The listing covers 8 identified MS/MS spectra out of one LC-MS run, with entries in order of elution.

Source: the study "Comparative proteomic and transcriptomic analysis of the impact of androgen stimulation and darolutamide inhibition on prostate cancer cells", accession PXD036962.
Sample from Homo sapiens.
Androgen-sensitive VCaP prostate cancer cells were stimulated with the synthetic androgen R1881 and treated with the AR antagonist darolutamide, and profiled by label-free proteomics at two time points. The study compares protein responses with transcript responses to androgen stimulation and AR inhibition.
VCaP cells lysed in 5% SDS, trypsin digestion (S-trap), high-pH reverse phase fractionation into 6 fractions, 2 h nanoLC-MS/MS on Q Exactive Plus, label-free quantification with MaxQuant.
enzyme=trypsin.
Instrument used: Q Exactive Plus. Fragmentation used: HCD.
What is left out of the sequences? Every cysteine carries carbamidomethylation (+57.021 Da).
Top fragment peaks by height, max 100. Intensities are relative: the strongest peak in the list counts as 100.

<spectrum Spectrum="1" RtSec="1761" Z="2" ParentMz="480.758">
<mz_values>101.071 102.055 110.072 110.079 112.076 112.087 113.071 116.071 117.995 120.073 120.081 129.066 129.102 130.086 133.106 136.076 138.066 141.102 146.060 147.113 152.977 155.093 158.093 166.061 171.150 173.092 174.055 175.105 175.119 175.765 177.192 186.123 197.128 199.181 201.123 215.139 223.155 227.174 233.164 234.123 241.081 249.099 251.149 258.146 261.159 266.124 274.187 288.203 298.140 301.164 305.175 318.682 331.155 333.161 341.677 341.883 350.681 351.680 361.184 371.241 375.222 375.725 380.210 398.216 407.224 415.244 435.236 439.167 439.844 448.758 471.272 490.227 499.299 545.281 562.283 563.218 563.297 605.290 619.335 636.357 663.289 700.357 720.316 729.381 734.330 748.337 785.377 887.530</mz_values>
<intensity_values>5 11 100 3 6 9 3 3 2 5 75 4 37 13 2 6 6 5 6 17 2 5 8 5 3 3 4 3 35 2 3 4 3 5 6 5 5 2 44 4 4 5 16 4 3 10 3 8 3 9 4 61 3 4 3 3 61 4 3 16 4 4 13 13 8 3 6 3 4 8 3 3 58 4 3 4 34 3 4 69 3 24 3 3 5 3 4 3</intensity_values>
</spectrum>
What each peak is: 101.071 immonium Q | 110.072 immonium H | 112.087 immonium R-NH3 | 120.081 immonium F | 158.093 y1-NH3 | 175.119 y1 | 223.155 internal LH-CO | 233.164 a2 | 251.149 internal LH | 261.159 b2 | 266.124 internal HQ | 288.203 y2 | 318.682 y5-CH4SO++ | 350.681 y5++ | 371.241 y3-CH4SO | 375.222 y6-CH4SO++ | 380.210 b3-H2O | 398.216 b3 | 407.224 y6++ | 435.236 y3 | 448.758 precursor-CH4SO++ | 499.299 y4-CH4SO | 563.297 y4 | 636.357 y5-CH4SO | 700.357 y5
First choice: FLHQM[Oxidation]IR
Posterior probability: 0.99
Monoisotopic mass: 959.5011 Da | Intensity explained: 70% | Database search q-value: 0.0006 | Protein: WASH complex subunit 5 (WASHC5, Q12768) | Precursor neutral mass: 959.501 Da | Residues whose order the peaks leave open: none

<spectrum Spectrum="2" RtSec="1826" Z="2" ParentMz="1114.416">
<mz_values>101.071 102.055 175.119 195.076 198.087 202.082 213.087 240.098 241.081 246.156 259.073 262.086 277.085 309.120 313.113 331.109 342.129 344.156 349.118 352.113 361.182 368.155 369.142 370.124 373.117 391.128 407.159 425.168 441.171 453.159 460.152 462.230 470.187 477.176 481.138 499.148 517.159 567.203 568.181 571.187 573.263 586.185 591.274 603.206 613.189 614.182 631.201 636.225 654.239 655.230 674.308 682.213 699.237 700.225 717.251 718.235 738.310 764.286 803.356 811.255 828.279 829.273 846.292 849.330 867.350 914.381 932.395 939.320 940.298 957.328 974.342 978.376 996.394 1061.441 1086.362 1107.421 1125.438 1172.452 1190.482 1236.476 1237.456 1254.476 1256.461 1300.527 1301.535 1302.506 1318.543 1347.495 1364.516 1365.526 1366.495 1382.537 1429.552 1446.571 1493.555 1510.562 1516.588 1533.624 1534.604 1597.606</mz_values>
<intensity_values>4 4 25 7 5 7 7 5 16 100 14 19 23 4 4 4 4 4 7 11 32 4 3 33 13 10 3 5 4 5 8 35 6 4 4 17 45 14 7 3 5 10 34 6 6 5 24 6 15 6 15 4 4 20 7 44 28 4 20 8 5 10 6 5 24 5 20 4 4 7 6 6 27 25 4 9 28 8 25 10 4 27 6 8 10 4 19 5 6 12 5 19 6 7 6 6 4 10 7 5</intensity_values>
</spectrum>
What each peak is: 101.071 immonium Q | 102.055 immonium E | 175.119 y1 | 202.082 internal NS | 213.087 a2 | 241.081 b2 | 246.156 y2 | 259.073 internal EM[Oxidation]-H2O | 262.086 internal M[Oxidation]N | 277.085 internal EM[Oxidation] | 331.109 internal M[Oxidation]NS-H2O | 342.129 a3 | 344.156 y3-NH3 | 349.118 internal M[Oxidation]NS | 352.113 b3-H2O | 361.182 y3 | 370.124 b3 | 373.117 internal EM[Oxidation]N-H2O | 391.128 internal EM[Oxidation]N | 453.159 b4-CH4SO | 462.230 y4 | 477.176 internal M[Oxidation]NSQ | 499.148 b4-H2O | 517.159 b4 | 567.203 b5-CH4SO | 573.263 y5-H2O | 591.274 y5 | 603.206 a5 | 613.189 b5-H2O | 614.182 b5-NH3 | 631.201 b5 | 654.239 b6-CH4SO | 674.308 y6-CH4SO | 700.225 b6-H2O | 718.235 b6 | 738.310 y6 | 803.356 y7-CH4SO | 828.279 b7-H2O | 829.273 b7-NH3 | 846.292 b7 | 867.350 y7 | 932.395 y8-CH4SO | 957.328 b8-NH3 | 974.342 b8 | 978.376 y8-H2O | 996.394 y8 | 1061.441 y9-CH4SO | 1086.362 b9-NH3 | 1107.421 y9-H2O | 1125.438 y9 | 1190.482 y10-CH4SO | 1236.476 y10-H2O | 1237.456 y10-NH3 | 1254.476 y10 | 1318.543 y11-CH4SO | 1364.516 y11-H2O | 1382.537 y11 | 1493.555 y12-NH3 | 1533.624 y13-CH4SO
First choice: [Gln->pyro-Glu]-QEEM[Oxidation]NSQQEEEEM[Oxidation]ETDAR
Posterior probability: 0.99
Monoisotopic mass: 2226.8165 Da | Intensity explained: 81% | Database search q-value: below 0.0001 | Protein: Splicing factor 3B subunit 2 (SF3B2, Q13435) | Precursor neutral mass: 2226.817 Da | Residues whose order the peaks leave open: Q1-E2

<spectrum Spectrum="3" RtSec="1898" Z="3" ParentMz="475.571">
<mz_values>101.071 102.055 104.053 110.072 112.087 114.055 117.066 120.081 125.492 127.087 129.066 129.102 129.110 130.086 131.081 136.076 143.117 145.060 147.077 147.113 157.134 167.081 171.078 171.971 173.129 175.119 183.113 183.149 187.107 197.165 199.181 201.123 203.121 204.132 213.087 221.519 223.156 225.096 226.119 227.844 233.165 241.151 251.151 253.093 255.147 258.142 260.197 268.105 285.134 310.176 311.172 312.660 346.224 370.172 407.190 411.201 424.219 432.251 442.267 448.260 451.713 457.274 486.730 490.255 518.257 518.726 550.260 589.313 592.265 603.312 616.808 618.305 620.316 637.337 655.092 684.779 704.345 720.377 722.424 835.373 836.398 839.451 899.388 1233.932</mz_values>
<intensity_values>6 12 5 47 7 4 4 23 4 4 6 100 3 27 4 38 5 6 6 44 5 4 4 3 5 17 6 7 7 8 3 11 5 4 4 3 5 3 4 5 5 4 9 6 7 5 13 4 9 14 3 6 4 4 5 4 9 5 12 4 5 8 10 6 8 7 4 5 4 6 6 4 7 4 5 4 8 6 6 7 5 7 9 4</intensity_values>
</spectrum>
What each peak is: 104.053 immonium M | 110.072 immonium H | 120.081 immonium F | 129.102 y1-H2O | 130.086 y1-NH3 | 136.076 immonium Y | 147.077 y2-NH3++ | 147.113 y1 | 255.147 b4-NH3++ | 310.176 y2 | 312.660 b5-NH3++ | 407.190 y3-NH3 | 424.219 y3 | 451.713 b7++ | 486.730 y8-CH4SO++ | 518.726 y8++ | 592.265 y9++ | 637.337 y5 | 899.388 y7
First choice: KLFHDM[Oxidation]NVNYK
Posterior probability: 0.99
Monoisotopic mass: 1423.6918 Da | Intensity explained: 50% | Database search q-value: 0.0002 | Protein: Glutaredoxin-2, mitochondrial (GLRX2, Q9NS18) | Precursor neutral mass: 1423.691 Da | Residues whose order the peaks leave open: K1-L2, D5-M6

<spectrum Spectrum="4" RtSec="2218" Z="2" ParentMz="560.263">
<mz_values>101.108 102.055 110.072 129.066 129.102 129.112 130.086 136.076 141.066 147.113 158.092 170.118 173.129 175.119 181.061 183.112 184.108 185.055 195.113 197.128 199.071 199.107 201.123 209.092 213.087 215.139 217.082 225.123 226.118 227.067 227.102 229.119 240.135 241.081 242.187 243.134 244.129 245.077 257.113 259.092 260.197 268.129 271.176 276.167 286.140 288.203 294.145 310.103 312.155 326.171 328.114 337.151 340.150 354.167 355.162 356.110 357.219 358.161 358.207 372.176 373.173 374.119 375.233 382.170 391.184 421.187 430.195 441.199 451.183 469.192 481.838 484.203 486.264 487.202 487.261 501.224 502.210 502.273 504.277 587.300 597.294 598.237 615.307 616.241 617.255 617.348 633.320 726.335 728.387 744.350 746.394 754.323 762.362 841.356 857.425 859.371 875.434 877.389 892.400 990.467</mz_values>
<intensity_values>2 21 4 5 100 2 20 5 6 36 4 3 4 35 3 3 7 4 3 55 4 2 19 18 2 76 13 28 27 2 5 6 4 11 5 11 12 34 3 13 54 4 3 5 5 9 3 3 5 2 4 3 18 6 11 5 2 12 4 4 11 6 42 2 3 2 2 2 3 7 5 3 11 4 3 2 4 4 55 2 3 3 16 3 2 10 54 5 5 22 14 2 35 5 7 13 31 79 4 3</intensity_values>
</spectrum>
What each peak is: 102.055 a1 | 129.112 immonium R | 158.092 y1-NH3 | 173.129 internal SI-CO | 175.119 y1 | 183.112 internal SI-H2O | 199.071 internal ES-H2O | 201.123 internal SI | 215.139 a2 | 217.082 internal ES | 225.123 b2-H2O | 227.067 internal DE-H2O | 229.119 internal LD | 241.081 internal EE-H2O | 243.134 b2 | 244.129 y4-NH3++ | 245.077 internal DE | 259.092 internal EE | 271.176 y2-NH3 | 288.203 y2 | 340.150 b3-H2O | 356.110 internal DEE-H2O | 358.161 b3 | 358.207 y3-NH3 | 373.173 y6-NH3++ | 374.119 internal DEE | 375.233 y3 | 430.195 y7-H2O++ | 469.192 b4-H2O | 486.264 y4-H2O | 487.202 b4 | 504.277 y4 | 598.237 b5-H2O | 615.307 y5-H2O | 616.241 b5 | 633.320 y5 | 744.350 y6-H2O | 762.362 y6 | 859.371 y7-H2O | 877.389 y7 | 990.467 y8
First choice: ELDEEESIR
Posterior probability: 0.99
Monoisotopic mass: 1118.5091 Da | Intensity explained: 56% | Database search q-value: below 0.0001 | Protein: KIF-binding protein (KIFBP, Q96EK5) | Precursor neutral mass: 1118.511 Da | Residues whose order the peaks leave open: none

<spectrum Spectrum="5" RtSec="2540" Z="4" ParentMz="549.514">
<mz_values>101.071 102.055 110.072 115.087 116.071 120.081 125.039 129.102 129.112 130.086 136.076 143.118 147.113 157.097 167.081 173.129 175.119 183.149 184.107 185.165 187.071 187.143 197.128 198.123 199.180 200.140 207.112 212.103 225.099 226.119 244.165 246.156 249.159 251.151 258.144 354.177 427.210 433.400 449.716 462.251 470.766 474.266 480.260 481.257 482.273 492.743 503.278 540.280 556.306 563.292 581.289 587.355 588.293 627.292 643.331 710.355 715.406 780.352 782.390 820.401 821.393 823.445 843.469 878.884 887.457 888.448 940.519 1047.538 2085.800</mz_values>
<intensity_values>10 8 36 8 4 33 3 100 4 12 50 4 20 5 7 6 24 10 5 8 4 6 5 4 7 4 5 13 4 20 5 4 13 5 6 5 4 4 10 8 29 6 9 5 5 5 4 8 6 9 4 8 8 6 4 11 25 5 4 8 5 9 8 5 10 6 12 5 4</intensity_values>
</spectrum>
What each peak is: 102.055 immonium E | 110.072 immonium H | 120.081 immonium F | 129.112 immonium R | 136.076 immonium Y | 175.119 y1 | 246.156 y2 | 480.260 y4 | 563.292 y5-CH4SO | 627.292 y5 | 823.445 y7-CH4SO | 878.884 y14++ | 887.457 y7 | 1047.538 y9-CH4SO
First choice: KVPNSEEYHSHLFM[Oxidation]AYAR
Posterior probability: 0.90
Monoisotopic mass: 2194.0266 Da | Intensity explained: 29% | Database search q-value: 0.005 | Protein: N-alpha-acetyltransferase 25, NatB auxiliary subunit (NAA25, Q14CX7) | Precursor neutral mass: 2194.027 Da | Residues whose order the peaks leave open: K1-N4, S5-H11, L12-F13, A15-Y16

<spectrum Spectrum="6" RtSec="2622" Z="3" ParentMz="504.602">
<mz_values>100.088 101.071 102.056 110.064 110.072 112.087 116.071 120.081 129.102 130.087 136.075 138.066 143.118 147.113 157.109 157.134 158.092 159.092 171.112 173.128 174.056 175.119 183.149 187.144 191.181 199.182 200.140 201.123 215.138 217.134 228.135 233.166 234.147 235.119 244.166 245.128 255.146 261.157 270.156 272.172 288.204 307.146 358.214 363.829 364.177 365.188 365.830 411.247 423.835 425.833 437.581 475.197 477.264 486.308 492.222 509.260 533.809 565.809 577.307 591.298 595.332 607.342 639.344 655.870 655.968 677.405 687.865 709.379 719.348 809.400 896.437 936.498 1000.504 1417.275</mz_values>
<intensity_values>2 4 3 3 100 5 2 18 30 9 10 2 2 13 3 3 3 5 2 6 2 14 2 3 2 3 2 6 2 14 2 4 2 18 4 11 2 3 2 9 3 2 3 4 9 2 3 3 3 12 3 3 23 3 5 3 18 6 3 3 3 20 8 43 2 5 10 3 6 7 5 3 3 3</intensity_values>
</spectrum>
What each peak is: 110.072 immonium H | 112.087 immonium R-NH3 | 120.081 immonium F | 157.109 y1-H2O | 158.092 y1-NH3 | 175.119 y1 | 200.140 internal LN-CO | 217.134 internal PF-CO | 228.135 internal LN | 235.119 b2 | 245.128 internal PF | 255.146 y2-NH3 | 272.172 y2 | 358.214 internal PFL | 364.177 b3-H2O | 411.247 y3-NH3 | 477.264 b4-H2O | 509.260 y8++ | 533.809 y9-CH4SO++ | 565.809 y9++ | 591.298 b5-H2O | 607.342 y10-CH4SO++ | 639.344 y10++ | 655.870 y11-CH4SO++ | 687.865 y11++ | 1000.504 y8-NH3
First choice: HPFLNLNTM[Oxidation]RPR
Posterior probability: 0.99
Monoisotopic mass: 1510.7827 Da | Intensity explained: 62% | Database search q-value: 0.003 | Protein: T-box transcription factor TBX3 (TBX3, O15119) | Precursor neutral mass: 1510.784 Da | Residues whose order the peaks leave open: N5-R10

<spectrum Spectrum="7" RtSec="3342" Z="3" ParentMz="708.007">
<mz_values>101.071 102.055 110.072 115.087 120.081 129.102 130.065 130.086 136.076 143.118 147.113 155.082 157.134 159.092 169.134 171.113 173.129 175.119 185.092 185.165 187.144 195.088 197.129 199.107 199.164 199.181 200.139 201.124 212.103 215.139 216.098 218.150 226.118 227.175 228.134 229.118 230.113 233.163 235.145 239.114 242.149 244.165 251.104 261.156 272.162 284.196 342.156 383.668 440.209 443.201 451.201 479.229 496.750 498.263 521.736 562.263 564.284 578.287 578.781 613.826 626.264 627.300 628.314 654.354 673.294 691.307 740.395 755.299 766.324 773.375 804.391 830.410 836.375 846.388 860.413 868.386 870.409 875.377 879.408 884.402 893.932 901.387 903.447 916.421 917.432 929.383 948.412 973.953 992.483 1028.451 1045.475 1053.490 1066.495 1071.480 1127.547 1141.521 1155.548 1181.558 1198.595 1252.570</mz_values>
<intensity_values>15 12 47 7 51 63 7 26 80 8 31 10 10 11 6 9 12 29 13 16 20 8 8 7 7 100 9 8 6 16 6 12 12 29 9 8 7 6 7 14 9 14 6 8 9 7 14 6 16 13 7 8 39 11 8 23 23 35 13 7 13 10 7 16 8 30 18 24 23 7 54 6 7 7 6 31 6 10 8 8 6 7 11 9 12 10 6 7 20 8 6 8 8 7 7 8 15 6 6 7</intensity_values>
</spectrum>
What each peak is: 102.055 immonium E | 110.072 immonium H | 120.081 immonium F | 129.102 y1-H2O | 130.086 y1-NH3 | 136.076 immonium Y | 147.113 y1 | 199.181 a2 | 200.139 y2-H2O | 201.124 y2-NH3 | 218.150 y2 | 227.175 b2 | 284.196 b3 | 342.156 internal GFH | 443.201 internal GFHT | 479.229 y4 | 496.750 b9++ | 562.263 y5-CH4SO | 578.287 b10++ | 626.264 y5 | 691.307 y6-CH4SO | 755.299 y6 | 804.391 y7-CH4SO | 846.388 y14++ | 868.386 y7 | 870.409 b15-H2O++ | 879.408 b15++ | 916.421 y16-CH4SO++ | 948.412 y16++ | 992.483 b9 | 1155.548 b10
First choice: LLGFHTHADYVLEM[Oxidation]NM[Oxidation]AK
Posterior probability: 0.99
Monoisotopic mass: 2121.0023 Da | Intensity explained: 55% | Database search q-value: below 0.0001 | Protein: Thimet oligopeptidase (THOP1, P52888) | Precursor neutral mass: 2120.999 Da | Residues whose order the peaks leave open: H5-D9

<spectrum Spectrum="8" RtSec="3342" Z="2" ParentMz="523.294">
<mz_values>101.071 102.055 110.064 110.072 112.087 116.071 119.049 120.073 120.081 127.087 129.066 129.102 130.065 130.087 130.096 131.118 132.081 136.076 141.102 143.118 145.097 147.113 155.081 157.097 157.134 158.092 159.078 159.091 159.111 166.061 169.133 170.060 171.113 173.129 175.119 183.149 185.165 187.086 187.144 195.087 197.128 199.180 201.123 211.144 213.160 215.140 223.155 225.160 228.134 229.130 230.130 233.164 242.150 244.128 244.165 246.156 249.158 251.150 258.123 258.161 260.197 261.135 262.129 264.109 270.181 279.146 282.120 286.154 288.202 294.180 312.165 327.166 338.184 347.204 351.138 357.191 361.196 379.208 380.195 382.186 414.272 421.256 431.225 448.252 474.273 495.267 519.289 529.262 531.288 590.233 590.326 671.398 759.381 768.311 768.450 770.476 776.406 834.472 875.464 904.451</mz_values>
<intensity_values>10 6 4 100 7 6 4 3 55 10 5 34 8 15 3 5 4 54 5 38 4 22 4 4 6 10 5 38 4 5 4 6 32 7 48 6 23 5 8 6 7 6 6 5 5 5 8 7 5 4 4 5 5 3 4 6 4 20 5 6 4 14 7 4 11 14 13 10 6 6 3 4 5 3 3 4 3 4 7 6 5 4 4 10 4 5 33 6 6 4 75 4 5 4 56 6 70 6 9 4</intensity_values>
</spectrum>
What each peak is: 112.087 immonium R-NH3 | 143.118 a2 | 158.092 y1-NH3 | 159.091 immonium W | 171.113 b2 | 175.119 y1 | 229.130 y2-NH3 | 244.128 internal AAT | 246.156 y2 | 270.181 b3 | 347.204 y3 | 357.191 internal VWA | 380.195 y7-NH3++ | 431.225 y4-NH3 | 448.252 y4 | 519.289 y5 | 590.326 y6 | 759.381 y7-NH3 | 776.406 y7
First choice: GLVWAATTAR
Posterior probability: 0.99
Monoisotopic mass: 1044.5716 Da | Intensity explained: 34% | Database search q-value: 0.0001 | Protein: Sodium-independent sulfate anion transporter (SLC26A11, Q86WA9) | Precursor neutral mass: 1044.573 Da | Residues whose order the peaks leave open: G1-L2